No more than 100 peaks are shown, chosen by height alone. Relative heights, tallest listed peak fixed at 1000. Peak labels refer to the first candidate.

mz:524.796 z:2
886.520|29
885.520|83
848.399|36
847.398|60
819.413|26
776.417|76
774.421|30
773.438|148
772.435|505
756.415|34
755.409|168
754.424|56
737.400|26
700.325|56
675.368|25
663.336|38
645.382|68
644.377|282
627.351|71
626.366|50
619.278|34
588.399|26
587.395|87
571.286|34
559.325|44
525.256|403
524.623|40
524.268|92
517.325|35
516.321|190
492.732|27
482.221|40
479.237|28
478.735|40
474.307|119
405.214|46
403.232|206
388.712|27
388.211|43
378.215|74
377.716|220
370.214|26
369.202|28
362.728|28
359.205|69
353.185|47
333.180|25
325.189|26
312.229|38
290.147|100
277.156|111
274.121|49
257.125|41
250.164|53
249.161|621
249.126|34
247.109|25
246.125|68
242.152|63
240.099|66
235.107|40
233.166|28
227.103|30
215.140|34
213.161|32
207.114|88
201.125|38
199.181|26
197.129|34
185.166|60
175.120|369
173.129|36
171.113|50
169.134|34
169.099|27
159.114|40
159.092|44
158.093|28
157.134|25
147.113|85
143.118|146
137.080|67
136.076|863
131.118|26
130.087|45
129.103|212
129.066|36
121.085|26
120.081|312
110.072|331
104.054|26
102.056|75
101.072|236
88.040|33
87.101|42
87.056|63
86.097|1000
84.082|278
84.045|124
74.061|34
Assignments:
- y(1)+ +R, 175.120
- y(2)+ +D, 290.147
- y(3)+ +I, 403.232
- y(4)+ +L, 516.321
- y(5)+ +Q, 644.377
- b(2)+ +GA, 129.066
- b(3)+ +L, 242.152
- b(4)+ +Y, 405.214
- y(1)-NH3+, 158.093
- y(5)-H2O+, 626.366
- y(5)-NH3+, 627.351
- a(2)+, 101.072
- Q-NH3 immonium, 84.045
- L/I immonium, 86.097
- D immonium, 88.040
- Y immonium, 136.076
- L/I immonium 13C, 87.101
- Y immonium 13C, 137.080
- y(4)+ 13C, 517.325
- y(5)+ 13C, 645.382
Possible sequences:
- GALYQLIDR | 0.99
Modifications: none | Intensity explained: 38% | Backbone bonds with an ion: 7 of 8 | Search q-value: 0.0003 | Precursor neutral mass: 1047.577 Da | Residues the ladder does not order: G1-A2

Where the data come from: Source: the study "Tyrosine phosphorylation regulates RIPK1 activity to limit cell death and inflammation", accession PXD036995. Species sampled: Homo sapiens. Sample details: strain: HEK293T; material: cells; genotype: overexpression of Flag-tagged human RIPK1; treatment: anti-Flag pull-down of Flag-RIPK1; extract: anti-Flag immunoprecipitate, in-gel tryptic digest. Protease used: trypsin. Peptides were fragmented with HCD and the spectra were recorded on Orbitrap Fusion.